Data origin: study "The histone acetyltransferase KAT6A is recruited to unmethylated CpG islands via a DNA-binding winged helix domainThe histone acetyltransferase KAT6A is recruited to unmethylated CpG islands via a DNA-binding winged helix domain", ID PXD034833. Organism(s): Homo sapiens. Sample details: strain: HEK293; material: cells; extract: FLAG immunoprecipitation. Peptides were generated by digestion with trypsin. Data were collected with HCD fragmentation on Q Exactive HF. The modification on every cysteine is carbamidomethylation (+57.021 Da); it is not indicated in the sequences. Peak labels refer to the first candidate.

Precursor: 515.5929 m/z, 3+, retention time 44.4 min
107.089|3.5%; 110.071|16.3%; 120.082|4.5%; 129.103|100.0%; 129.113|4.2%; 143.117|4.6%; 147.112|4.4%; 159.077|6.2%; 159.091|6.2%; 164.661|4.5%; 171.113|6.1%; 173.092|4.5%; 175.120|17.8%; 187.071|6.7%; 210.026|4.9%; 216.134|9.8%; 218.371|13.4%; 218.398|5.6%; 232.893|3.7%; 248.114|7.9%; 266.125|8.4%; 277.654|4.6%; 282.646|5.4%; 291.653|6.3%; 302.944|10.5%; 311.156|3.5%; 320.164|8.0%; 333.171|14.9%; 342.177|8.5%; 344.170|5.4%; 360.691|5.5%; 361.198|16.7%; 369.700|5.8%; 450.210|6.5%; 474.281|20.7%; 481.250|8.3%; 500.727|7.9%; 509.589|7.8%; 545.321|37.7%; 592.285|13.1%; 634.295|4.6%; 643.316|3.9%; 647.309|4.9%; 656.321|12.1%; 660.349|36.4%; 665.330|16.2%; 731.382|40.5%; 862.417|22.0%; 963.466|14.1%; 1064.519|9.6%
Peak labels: 731.382 = y6, 545.321 = y4, 660.349 = y5, 862.417 = y7, 474.281 = y3, 175.120 = y1, 361.198 = y2, 110.071 = imm. H, 665.330 = y12++, 333.171 = b7-H2O++, 963.466 = y8, 592.285 = y10-H2O++, 656.321 = y12-H2O++, 216.134 = b2, 1064.519 = y9, 342.177 = b7++, 266.125 = internal GAH, 481.250 = b5, 500.727 = b10++, 509.589 = prec-H2O+++, 187.071 = internal AD, 291.653 = b6++, 159.091 = imm. W, 159.077 = internal AD-CO, 344.170 = y2-NH3, 282.646 = b6-H2O++, 129.113 = imm. R, 643.316 = y5-NH3
Assignment: SKGAHTTMADALWR (0.99)
Modified residues: none
Precursor mass error: +0.2 ppm
Matched intensity: 63%
Cleavages seen: 10 of 13
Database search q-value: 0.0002
Order not shown by the fragments: S1-K2, G3-H5